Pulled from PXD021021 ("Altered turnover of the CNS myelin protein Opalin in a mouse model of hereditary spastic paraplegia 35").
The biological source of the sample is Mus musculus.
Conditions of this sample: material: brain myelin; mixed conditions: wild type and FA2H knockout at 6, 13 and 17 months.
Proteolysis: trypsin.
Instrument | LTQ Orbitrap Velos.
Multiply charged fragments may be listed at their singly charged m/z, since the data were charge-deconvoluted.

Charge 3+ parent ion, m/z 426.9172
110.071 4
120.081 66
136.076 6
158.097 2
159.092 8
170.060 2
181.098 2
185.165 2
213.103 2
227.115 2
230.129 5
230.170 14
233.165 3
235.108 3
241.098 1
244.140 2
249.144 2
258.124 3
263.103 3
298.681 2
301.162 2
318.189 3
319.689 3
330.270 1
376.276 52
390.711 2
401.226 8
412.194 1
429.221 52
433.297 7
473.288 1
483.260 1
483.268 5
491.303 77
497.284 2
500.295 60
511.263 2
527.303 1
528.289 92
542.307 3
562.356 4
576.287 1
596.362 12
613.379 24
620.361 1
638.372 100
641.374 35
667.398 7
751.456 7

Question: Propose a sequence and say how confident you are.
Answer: SRGQVLFDK[TMT6plex] 99%

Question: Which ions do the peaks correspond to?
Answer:
y1 +K[TMT6plex] 376.276
y2 +D 491.303
y3 +F 638.372
y3++ 319.689
y4 +L 751.456
y8++ 596.362
b2 +SR 244.140
b3 +G 301.162
b4 +Q 429.221
b5 +V 528.289
b6 +L 641.374
y2-H2O 473.288
y3-H2O 620.361
b2-NH3 227.115
b4-NH3 412.194
b5-NH3 511.263
a4 401.226
a5 500.295
a6 613.379
int FD-CO 235.108
int FD 263.103
Imm-F 120.081
whole tag 230.170

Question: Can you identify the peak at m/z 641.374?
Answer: Peak m/z 641.374 -> b6: the first 6 residues (SRGQVL), charge 1+.

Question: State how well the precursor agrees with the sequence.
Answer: Expected m/z 426.9171; deviation +0.2 ppm.

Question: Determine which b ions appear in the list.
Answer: b2, b3, b4, b5 and b6.

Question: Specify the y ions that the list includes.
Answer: y1, y2, y3, y4 and y8.